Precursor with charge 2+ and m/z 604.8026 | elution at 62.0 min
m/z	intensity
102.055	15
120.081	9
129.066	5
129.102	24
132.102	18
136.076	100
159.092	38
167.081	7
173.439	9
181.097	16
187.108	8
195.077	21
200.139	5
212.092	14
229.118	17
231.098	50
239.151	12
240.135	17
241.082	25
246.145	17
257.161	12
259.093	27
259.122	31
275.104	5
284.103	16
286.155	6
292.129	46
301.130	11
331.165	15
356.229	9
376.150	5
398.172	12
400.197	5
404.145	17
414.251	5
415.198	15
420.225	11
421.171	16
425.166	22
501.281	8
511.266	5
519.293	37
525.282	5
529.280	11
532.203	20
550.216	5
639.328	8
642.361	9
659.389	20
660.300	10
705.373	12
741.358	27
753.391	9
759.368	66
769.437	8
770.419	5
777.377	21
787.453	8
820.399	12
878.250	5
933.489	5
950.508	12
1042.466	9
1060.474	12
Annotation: y1+ +L (132.102), y2+ +N (246.145), y5+ +KVW (659.389), y6+ +Q (787.453), y7+ +Y (950.508), b2+ +EE (259.093), b4+ +YQ (550.216), b6+ +KV (777.377), y2-NH3+ (229.118), y3-NH3+ (415.198), y5-NH3+ (642.361), y6-NH3+ (770.419), y7-NH3+ (933.489), b2-H2O+ (241.082), b3-H2O+ (404.145), b4-H2O+ (532.203), b5-H2O+ (660.300), b6-H2O+ (759.368), b8-NH3+ (1060.474), a1+ (102.055), a2+ (231.098), internal QK (257.161), internal VW (286.155), internal YQ (292.129), internal WN (301.130), internal QKV (356.229), internal VWN (400.197), internal KVW (414.251), internal YQK (420.225), internal EYQ (421.171), internal YQKV (519.293), Imm-Y (136.076), Imm-W (159.092)
Peptide candidates:
1. EEYQKVWNL: 99%
PTMs: none
Precursor mass error: +2.7 ppm
Share of listed intensity explained: 65%
Protein match: Protein mono-ADP-ribosyltransferase PARP12 (PARP12, Q9H0J9)
Location: 508-516
Protein's organism: Homo sapiens
Measured neutral mass: 1207.591 Da
Residues whose order the peaks leave open: K5-V6

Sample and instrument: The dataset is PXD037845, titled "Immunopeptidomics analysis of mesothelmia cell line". In terms of species, the sample is from Homo sapiens. The spectra come from peptides that were not subjected to protease digestion. Mass spectrometer used: Orbitrap Fusion.